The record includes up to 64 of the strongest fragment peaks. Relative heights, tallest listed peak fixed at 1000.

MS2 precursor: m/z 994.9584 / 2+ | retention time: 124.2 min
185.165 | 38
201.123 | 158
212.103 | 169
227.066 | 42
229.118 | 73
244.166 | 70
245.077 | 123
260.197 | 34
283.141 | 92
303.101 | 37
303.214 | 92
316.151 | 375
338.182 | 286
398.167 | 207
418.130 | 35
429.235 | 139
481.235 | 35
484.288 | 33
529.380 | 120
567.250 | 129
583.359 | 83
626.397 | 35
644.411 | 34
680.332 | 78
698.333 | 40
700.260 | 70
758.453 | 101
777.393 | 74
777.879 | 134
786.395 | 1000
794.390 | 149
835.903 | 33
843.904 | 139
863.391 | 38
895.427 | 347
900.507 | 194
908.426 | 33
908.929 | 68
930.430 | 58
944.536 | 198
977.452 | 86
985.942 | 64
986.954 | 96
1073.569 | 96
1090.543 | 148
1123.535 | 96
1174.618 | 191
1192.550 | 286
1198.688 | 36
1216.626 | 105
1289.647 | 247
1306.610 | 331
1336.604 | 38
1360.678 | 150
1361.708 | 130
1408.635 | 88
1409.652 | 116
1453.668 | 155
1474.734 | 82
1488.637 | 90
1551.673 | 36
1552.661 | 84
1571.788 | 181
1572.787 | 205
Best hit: [Carbamyl]-MQDPNADTEWNDILRK, very strong, 99%
Monoisotopic mass: 1987.9058 Da
Bond coverage: 12 of 15
Labelled peaks:
ion	m/z
PNA internal	283.14
y2	303.21
DPNA internal	398.17
y4	529.38
y5-H2O	626.40
y5	644.41
b6	700.26
y6	758.45
y13-H2O^2	777.39
y13-NH3^2	777.88
y13^2	786.40
y14^2	843.90
y7	944.54
parent-H2O^2	985.94
y8	1073.57
y9	1174.62
y10	1289.65
y11	1360.68
y12	1474.73
y13	1571.79
y13+i	1572.79

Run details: Sample source (organism): Homo sapiens. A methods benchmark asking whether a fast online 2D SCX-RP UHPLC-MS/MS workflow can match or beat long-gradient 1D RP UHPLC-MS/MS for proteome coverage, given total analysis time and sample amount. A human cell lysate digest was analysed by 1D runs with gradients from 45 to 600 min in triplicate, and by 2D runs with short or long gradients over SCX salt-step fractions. Experimental condition: run type: fraction series; material: cell lysate tryptic digest; method: 2D SCX-RP UHPLC-MS/MS, long gradients; fraction: SCX 10 mM salt step. Proteins were subjected to digestion with trypsin. Method used for fragmentation: HCD.